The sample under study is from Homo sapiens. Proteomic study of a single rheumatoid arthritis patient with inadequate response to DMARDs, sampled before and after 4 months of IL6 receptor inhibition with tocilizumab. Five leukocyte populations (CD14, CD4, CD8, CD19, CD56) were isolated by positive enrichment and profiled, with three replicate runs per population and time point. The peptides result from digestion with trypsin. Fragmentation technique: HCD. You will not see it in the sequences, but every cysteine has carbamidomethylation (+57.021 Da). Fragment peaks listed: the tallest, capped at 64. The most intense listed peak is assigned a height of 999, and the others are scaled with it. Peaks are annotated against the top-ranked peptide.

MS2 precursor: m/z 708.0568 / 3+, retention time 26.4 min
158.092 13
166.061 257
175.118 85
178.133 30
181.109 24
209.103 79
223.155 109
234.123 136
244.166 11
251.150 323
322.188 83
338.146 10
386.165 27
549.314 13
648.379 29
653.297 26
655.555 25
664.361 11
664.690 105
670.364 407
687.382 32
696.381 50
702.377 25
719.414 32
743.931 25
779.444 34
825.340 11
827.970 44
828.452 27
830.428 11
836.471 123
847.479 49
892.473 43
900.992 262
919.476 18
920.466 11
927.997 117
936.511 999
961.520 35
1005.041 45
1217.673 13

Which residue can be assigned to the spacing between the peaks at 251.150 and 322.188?
The spacing of 71.038 matches alanine (A), whose residue mass is 71.037.

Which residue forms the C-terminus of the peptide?
That is arginine (R).

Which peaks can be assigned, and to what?
175.118 -> y1 +R | 549.314 -> y4 +NFL | 648.379 -> y5 +V | 719.414 -> y6 +A | 847.479 -> y7 +Q | 961.520 -> y8 +N | 1217.673 -> y10 +QK | 743.931 -> y12^2 +IR | 779.444 -> y13^2 +A | 836.471 -> y14^2 +N | 900.992 -> y15^2 +E | 936.511 -> y16^2 +A | 1005.041 -> y17^2 +H | 670.364 -> y17^3 | 251.150 -> b2 +IH | 322.188 -> b3 +A | 702.377 -> b12^2 | 158.092 -> y1-NH3 | 892.473 -> y15-NH3^2 | 927.997 -> y16-NH3^2 | 223.155 -> a2 | 181.109 -> int. HA-CO | 209.103 -> int. HA | 338.146 -> int. HAE | 386.165 -> int. AENA

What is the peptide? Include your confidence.
IHAENAIRQKNQAVNFLR - confident